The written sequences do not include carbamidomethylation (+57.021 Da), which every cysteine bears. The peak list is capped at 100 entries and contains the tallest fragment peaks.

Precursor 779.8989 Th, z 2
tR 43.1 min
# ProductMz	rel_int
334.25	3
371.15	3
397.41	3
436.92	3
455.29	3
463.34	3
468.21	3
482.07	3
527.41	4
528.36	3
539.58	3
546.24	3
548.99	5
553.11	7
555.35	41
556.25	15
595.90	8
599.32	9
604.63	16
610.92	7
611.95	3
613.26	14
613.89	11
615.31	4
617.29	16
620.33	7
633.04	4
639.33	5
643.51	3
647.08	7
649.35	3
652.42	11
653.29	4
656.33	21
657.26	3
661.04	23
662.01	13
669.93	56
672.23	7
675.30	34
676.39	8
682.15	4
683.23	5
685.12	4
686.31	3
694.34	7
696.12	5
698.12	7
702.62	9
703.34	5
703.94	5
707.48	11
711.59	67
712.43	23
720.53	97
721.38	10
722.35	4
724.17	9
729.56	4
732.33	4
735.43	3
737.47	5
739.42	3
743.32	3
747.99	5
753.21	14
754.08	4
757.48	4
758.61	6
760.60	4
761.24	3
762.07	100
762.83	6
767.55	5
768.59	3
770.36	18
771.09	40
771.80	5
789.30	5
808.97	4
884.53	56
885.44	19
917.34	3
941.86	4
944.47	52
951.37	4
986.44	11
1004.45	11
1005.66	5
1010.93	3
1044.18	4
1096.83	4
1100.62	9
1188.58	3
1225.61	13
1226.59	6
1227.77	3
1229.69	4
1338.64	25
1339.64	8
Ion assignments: y3 334.25 | y4 463.34 | y6 675.30 | y7 789.30 | y9 1004.45 | y11 1188.58 | b3 371.15 | b5 555.35 | b6 656.33 | b7 770.36 | b8 884.53 | b11 1225.61 | b11²⁺ 613.26 | b12 1338.64 | b12²⁺ 669.93 | b13²⁺ 720.53 | y9-H2O 986.44 | b6-NH3 639.33 | a5 527.41 | p-H2O²⁺ 771.09 | b5 iso1 556.25 | y6 iso1 676.39 | b11 iso1 1226.59 | b12 iso1 1339.64
Proposed peptides:
  VDRALTNNPDELTT	near certain, 99%
Modified residues: none; Elemental formula: C64H107N19O26; Monoisotopic mass: 1557.7635 Da; Error: +12.7 ppm; Intensity explained: 42%; Bond coverage: 9 of 13; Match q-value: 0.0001; Neutral mass: 1557.783 Da; Order not shown by the fragments: V1-R3, A4-L5, P9-D10

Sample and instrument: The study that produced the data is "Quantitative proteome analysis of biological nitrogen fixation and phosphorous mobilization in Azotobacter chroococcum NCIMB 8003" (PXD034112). Sample details: organism: Azotobacter chroococcum; strain: NCIMB 8003; material: cells. The sample was digested using trypsin. Spectra from Orbitrap Fusion, fragmentation method CID. Fragment tolerance: 0.5 m/z.